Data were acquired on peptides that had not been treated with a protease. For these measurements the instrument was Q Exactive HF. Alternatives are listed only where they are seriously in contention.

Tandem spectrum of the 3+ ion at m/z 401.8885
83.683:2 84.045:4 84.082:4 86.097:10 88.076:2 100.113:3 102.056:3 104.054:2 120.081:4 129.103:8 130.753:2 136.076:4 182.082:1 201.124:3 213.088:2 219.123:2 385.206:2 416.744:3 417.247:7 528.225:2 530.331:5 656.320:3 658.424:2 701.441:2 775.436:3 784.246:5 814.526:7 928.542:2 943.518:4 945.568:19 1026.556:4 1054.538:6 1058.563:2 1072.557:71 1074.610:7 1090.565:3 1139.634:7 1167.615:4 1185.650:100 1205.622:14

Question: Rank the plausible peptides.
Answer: EEMRKIREI, probability 0.99

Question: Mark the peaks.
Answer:
m/z 417.247: y3
m/z 530.331: y4
m/z 658.424: y5
m/z 814.526: y6
m/z 945.568: y7
m/z 1074.610: y8
m/z 943.518: b7
m/z 1072.557: b8
m/z 928.542: y7-NH3
m/z 528.225: b4-H2O
m/z 656.320: b5-H2O
m/z 385.206: b6-H2O^2
m/z 1054.538: b8-H2O
m/z 102.056: a1
m/z 84.045: imm. E-H2O
m/z 84.082: imm. K-NH3
m/z 86.097: imm. L/I
m/z 104.054: imm. M

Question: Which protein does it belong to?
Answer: CCR4-NOT transcription complex subunit 8 (CNOT8, Q9UFF9), residues 22 to 30.

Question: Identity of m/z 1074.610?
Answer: That peak, m/z 1074.610, is y8: the last 8 residues (EMRKIREI), charge 1+.